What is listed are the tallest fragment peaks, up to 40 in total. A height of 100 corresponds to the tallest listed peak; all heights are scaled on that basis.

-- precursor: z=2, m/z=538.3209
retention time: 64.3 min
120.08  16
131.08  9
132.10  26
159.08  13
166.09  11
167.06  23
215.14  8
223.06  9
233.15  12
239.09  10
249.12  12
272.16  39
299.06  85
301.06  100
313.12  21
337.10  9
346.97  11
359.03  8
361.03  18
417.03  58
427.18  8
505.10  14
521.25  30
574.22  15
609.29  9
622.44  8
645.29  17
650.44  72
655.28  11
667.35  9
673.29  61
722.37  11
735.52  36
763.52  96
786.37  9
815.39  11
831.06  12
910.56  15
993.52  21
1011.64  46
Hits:
1. RPAVLLLM[Oxidation]F (0.90)
Chemical formula: C51H86N12O11S
Calculated monoisotopic mass: 1074.6260 Da
Precursor error: +1.2 ppm
Cleavages seen: 3 of 8
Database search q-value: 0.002
From protein: BOS complex subunit TMEM147 (TMEM147, Q9BVK8)
Residues: 166-174
Taxon: Homo sapiens
Measured neutral mass: 1074.627 Da
Explained peaks: 120.08 [imm. F], 166.09 [y1], 249.12 [y2-64], 313.12 [y2], 622.44 [a6], 650.44 [b6], 735.52 [a7], 763.52 [b7], 910.56 [b8]

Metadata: Derived from Homo sapiens. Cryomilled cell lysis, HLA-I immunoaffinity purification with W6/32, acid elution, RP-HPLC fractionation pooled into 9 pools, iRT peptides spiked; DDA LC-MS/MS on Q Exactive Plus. The sample: strain: C1R.B*07:02; material: B-lymphoblastoid cells; genotype: transfected with HLA-B*07:02; treatment: uninfected; extract: HLA class I peptides immunopurified with W6/32 antibody; fraction: pool 6. These peptides were analyzed without prior protease digestion.